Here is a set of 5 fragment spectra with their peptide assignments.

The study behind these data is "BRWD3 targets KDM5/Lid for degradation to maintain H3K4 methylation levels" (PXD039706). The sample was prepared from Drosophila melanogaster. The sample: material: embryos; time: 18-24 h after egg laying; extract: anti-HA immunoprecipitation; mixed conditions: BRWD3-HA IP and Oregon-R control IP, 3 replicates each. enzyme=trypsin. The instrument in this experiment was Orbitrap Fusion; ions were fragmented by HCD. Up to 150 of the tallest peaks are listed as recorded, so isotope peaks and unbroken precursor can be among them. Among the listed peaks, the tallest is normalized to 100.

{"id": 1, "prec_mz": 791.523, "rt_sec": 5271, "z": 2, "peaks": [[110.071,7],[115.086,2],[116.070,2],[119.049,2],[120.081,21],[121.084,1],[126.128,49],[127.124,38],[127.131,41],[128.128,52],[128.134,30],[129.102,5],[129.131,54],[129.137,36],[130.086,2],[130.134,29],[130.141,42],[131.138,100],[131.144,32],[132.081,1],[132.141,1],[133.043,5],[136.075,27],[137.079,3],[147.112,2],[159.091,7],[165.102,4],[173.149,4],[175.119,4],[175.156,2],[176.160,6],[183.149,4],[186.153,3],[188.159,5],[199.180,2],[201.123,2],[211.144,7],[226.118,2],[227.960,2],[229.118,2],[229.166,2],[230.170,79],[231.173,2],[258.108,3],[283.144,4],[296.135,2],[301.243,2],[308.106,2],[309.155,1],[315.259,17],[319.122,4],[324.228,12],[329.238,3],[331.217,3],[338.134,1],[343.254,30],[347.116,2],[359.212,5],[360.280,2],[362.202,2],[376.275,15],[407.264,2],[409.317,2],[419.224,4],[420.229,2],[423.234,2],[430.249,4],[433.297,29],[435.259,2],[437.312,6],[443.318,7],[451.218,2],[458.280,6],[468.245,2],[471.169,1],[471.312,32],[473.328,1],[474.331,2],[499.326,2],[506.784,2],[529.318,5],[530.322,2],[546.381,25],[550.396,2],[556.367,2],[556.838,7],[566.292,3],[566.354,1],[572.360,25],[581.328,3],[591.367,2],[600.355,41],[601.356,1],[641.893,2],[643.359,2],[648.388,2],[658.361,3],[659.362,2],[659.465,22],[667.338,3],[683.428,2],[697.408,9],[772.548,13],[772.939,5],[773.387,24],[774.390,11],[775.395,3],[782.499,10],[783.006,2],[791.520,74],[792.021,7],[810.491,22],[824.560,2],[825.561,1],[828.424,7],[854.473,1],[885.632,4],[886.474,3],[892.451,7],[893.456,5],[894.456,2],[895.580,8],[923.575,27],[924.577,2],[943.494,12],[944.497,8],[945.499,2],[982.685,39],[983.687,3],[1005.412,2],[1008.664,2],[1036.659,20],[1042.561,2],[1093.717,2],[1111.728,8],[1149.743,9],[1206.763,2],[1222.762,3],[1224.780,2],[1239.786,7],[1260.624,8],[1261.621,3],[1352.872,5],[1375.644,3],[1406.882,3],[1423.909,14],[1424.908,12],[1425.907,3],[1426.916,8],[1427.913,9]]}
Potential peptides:
- (+229.16)-LQEPLLLLGK(+229.16) (confidence 99%)
Matched intensity: 74%; Cleavages seen: 9 of 9; Residues whose order the peaks leave open: none
Matched peaks:
tag reporter: 126.128
tag reporter: 127.124
tag reporter: 127.131
tag reporter: 128.128
tag reporter: 128.134
tag reporter: 129.131
tag reporter: 129.137
tag reporter: 130.134
tag reporter: 130.141
tag reporter: 131.138
tag reporter: 131.144
tag reporter 13C: 132.141
PL-28 internal: 183.149
PL internal: 211.144
whole tag: 230.170
whole tag 13C: 231.173
QE internal: 258.108
a1: 315.259
PLL internal: 324.228
b1: 343.254
y1: 376.275
y2: 433.297
PLLL internal: 437.312
y6^2+: 443.318
QEPL internal: 468.245
b2: 471.312
y3: 546.381
PLLLL internal: 550.396
y8^2+: 556.367
a3: 572.360
b3: 600.355
b3 13C: 601.356
y4: 659.465
b4: 697.408
y5: 772.548
a5: 782.499
p^2+: 791.520
p^2+ 13C: 792.021
b5: 810.491
y6: 885.632
a6: 895.580
b6: 923.575
b6 13C: 924.577
y7: 982.685
y7 13C: 983.687
a7: 1008.664
b7: 1036.659
y8-18: 1093.717
y8: 1111.728
b8: 1149.743
b9: 1206.763
y9-17: 1222.762
y9: 1239.786

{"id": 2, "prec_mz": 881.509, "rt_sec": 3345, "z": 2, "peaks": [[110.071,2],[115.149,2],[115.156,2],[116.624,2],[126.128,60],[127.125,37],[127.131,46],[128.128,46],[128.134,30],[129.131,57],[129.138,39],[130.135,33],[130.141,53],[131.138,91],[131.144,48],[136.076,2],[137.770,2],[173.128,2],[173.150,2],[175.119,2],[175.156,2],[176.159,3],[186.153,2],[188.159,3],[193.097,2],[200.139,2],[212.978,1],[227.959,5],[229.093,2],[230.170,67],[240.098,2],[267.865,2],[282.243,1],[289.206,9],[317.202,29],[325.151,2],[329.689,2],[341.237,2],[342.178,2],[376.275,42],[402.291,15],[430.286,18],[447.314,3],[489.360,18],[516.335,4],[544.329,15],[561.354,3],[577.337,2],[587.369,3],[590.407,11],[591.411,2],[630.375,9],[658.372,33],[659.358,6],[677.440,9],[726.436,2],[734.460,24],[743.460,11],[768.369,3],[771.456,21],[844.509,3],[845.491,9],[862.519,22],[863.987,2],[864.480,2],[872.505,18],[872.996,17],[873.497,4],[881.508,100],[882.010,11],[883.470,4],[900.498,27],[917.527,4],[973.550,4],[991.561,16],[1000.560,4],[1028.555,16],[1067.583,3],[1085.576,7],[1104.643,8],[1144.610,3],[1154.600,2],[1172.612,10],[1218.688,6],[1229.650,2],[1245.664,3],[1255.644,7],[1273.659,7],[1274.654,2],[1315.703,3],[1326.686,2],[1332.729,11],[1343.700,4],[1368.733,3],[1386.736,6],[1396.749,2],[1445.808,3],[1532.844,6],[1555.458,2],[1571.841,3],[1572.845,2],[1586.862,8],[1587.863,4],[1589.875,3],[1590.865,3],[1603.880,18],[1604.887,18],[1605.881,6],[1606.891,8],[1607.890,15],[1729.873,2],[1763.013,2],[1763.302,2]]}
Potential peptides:
- (+229.16)-SINNLEQGSTIK(+229.16) (confidence 99%)
Matched intensity: 86%; Cleavages seen: 11 of 11; Residues whose order the peaks leave open: none
Matched peaks:
tag reporter: 126.128
tag reporter: 127.125
tag reporter: 127.131
tag reporter: 128.128
tag reporter: 128.134
tag reporter: 129.131
tag reporter: 129.138
tag reporter: 130.135
tag reporter: 130.141
tag reporter: 131.138
tag reporter: 131.144
NN internal: 229.093
whole tag: 230.170
a1: 289.206
b1: 317.202
INN internal: 342.178
y1: 376.275
a2: 402.291
b2: 430.286
y2: 489.360
a3: 516.335
b3: 544.329
y3: 590.407
y3 13C: 591.411
a4: 630.375
b4: 658.372
y4: 677.440
y5: 734.460
a5: 743.460
b5: 771.456
y6-18: 844.509
y6-17: 845.491
y6: 862.519
p-18^2+: 872.505
p-17^2+: 872.996
p-17^2+ 13C: 873.497
p^2+: 881.508
p^2+ 13C: 882.010
b6-17: 883.470
b6: 900.498
y7-18: 973.550
y7: 991.561
a7: 1000.560
b7: 1028.555
b8: 1085.576
y8: 1104.643
a9: 1144.610
b9-18: 1154.600
b9: 1172.612
y9: 1218.688
a10: 1245.664
b10-18: 1255.644
b10: 1273.659
b10 13C: 1274.654
y10-17: 1315.703
y10: 1332.729
b11-18: 1368.733
b11: 1386.736
y11: 1445.808

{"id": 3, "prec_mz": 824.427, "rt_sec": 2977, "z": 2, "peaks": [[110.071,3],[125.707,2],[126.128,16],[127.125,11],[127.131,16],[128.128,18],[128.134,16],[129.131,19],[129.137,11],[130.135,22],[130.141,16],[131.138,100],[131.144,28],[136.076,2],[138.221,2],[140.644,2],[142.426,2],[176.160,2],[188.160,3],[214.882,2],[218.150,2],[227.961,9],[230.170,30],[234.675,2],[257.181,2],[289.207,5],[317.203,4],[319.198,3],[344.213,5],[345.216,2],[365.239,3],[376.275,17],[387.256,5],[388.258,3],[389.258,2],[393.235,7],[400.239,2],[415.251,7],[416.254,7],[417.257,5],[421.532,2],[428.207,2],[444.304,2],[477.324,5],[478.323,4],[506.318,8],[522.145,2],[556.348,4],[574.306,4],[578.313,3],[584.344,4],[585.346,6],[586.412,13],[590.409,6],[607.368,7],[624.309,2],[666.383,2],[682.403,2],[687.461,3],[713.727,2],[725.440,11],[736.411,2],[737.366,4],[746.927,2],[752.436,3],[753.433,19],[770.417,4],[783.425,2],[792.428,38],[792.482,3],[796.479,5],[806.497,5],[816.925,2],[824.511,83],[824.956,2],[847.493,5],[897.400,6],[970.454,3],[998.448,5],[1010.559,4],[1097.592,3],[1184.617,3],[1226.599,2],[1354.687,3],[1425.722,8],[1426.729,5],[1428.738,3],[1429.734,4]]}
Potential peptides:
- (+229.16)-SM(+15.99)SSYC(+57.02)TPLK(+229.16) (confidence 99%)
Matched intensity: 58%; Cleavages seen: 8 of 9; Residues whose order the peaks leave open: P8-L9
Matched peaks:
tag reporter: 126.128
tag reporter: 127.125
tag reporter: 127.131
tag reporter: 128.128
tag reporter: 128.134
tag reporter: 129.131
tag reporter: 129.137
tag reporter: 130.135
tag reporter: 130.141
tag reporter: 131.138
tag reporter: 131.144
immonium Y: 136.076
whole tag: 230.170
a1: 289.207
b1: 317.203
y1: 376.275
b2-64: 400.239
y5-18^2+: 415.251
b4-64: 574.306
y3: 586.412
y4: 687.461
b5-64: 737.366
p-64^2+: 792.428
y5: 847.493
b6-64: 897.400
b7-64: 998.448
y6: 1010.559
y7: 1097.592
y8: 1184.617

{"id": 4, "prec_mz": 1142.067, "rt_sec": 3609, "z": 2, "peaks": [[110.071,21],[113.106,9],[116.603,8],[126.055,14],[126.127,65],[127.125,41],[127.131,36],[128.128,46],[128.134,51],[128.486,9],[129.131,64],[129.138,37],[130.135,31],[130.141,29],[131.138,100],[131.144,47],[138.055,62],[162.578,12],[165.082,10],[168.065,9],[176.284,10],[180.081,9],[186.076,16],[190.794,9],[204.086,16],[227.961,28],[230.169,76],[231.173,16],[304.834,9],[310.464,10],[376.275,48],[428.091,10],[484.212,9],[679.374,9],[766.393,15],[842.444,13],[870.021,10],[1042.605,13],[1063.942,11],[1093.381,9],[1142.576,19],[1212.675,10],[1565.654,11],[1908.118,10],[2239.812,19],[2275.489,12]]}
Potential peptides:
- (+229.16)-TSNFSFSGNQAAYSTDK(+229.16) (confidence 90%)
Matched intensity: 64%; Cleavages seen: 4 of 16; Residues whose order the peaks leave open: T1-F4, F6-A12, Y13-D16
Matched peaks:
tag reporter: 126.127
tag reporter: 127.125
tag reporter: 127.131
tag reporter: 128.128
tag reporter: 128.134
tag reporter: 129.131
tag reporter: 129.138
tag reporter: 130.135
tag reporter: 130.141
tag reporter: 131.138
tag reporter: 131.144
whole tag: 230.169
whole tag 13C: 231.173
y1: 376.275
b4: 679.374
b5: 766.393
y5: 842.444

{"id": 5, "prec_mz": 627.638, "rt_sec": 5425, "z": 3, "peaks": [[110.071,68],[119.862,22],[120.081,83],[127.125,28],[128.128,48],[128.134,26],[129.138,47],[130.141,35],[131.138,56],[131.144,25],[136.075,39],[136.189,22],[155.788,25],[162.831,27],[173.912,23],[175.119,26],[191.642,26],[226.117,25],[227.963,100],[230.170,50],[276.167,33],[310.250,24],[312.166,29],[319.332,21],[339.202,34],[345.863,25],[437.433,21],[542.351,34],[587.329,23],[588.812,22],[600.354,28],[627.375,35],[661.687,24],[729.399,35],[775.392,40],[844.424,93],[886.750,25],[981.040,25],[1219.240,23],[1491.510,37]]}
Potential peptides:
- (+229.16)-QELEDMMQELETR (confidence 99%)
Matched intensity: 40%; Cleavages seen: 6 of 12; Residues whose order the peaks leave open: Q1-L3, Q8-E11
Matched peaks:
tag reporter: 127.125
tag reporter: 128.128
tag reporter: 128.134
tag reporter: 129.138
tag reporter: 130.141
tag reporter: 131.138
tag reporter: 131.144
y1: 175.119
whole tag: 230.170
y2: 276.167
b3: 600.354
b4: 729.399
y6: 775.392
b5: 844.424